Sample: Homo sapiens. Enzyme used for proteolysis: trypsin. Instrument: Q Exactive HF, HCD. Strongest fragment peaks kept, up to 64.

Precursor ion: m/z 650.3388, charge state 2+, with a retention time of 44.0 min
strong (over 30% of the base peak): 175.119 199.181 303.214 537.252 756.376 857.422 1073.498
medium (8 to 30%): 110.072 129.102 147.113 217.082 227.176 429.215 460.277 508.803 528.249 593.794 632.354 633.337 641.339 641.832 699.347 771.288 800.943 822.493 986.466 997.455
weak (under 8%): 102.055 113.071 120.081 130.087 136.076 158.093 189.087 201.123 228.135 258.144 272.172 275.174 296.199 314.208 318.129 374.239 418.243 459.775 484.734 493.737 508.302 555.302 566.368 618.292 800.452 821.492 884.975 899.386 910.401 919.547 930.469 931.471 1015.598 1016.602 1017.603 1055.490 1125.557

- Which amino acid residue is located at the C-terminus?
  R (arginine).

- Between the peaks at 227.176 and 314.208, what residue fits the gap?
  The residue matching the gap of 87.032 is serine (S), residue mass 87.032.

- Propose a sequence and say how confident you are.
  #1 LISETGGSHDKR | 99%

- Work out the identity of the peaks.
  y10 1073.498, a2 199.181, y2 303.214, y10²⁺ 537.252, y8 857.422, y7 756.376, y1 175.119, b2 227.176, y11²⁺ 593.794, y8²⁺ 429.215, b10 997.455, y9 986.466, internal SE 217.082, y10-H2O²⁺ 528.249, imm H 110.072, b3 314.208, y10-H2O 1055.490, y9²⁺ 493.737, internal SET 318.129, imm E 102.055, y4 555.302, y1-NH3 158.093, y9-H2O²⁺ 484.734, internal SE-CO 189.087, b11 1125.557, internal IS 201.123, y3 418.243, b3-H2O 296.199

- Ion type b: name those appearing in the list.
  b2, b3, b10 and b11.

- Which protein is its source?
  Spermatid perinuclear RNA-binding protein (STRBP, Q96SI9), residues 529 to 540 (other genes whose proteins hold it: 1).

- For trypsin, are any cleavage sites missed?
  1 left uncut: after K11.